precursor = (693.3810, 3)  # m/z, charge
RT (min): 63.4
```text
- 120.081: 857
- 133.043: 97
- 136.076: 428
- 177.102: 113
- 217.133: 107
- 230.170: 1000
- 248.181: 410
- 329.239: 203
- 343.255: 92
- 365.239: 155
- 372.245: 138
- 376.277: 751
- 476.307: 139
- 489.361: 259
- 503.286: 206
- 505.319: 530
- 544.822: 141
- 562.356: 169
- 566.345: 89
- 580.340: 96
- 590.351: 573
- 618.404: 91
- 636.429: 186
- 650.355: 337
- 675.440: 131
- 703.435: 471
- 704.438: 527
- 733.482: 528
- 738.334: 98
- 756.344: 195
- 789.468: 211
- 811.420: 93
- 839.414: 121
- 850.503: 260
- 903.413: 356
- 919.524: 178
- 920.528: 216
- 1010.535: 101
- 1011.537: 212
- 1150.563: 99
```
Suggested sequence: (+229.16)-M(+15.99)YESFIESLPFLK(+229.16)
Match confidence: almost certain, 99%
Could also be: none
PTMs: a TMT 6/10/11-plex tag on the N-terminus, oxidation on M1 and a TMT 6/10/11-plex tag on K13
Chemical formula: C93[13C]8H154N16[15N]2O26S
Error: +0.0 ppm
Share of listed intensity explained: 44%
Bonds covered: 6 of 12
Neutral mass: 2077.121 Da
Peak assignments: whole tag = 230.170, imm. F = 120.081, y(1) = 376.277, y(4) = 733.482, imm. Y = 136.076, b(5) = 903.413, y(2) = 489.361, b(4) = 756.344, y(3) = 636.429, b(5)-64 = 839.414, b(4)-18 = 738.334

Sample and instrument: The specimen is from Rattus norvegicus. The digest was prepared with trypsin. Setup: Orbitrap Fusion, HCD.